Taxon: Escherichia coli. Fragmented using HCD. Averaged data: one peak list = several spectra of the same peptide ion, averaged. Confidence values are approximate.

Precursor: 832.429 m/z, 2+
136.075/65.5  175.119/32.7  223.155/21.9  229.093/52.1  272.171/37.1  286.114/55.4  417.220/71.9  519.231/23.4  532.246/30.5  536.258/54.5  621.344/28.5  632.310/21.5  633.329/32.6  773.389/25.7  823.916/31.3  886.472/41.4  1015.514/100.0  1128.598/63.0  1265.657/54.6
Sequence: NNGLHIELQIDANGR
How sure: 99%
Modified residues: none
Theoretical neutral mass: 1662.8438 Da
Protein's organism: Escherichia coli
Residues the ladder does not order: Q9-I10, A12-G14
Peak identities:
136.075/65.5(?)  175.119/32.7(y1)  223.155/21.9(?)  229.093/52.1(b2)  272.171/37.1(?)  286.114/55.4(b3)  417.220/71.9(y4)  519.231/23.4(b5-NH3)  532.246/30.5(y5)  536.258/54.5(b5)  621.344/28.5(?)  632.310/21.5(b6-NH3)  633.329/32.6(y11++)  773.389/25.7(y7)  823.916/31.3(prec-NH3++)  886.472/41.4(y8)  1015.514/100.0(y9)  1128.598/63.0(y10)  1265.657/54.6(y11)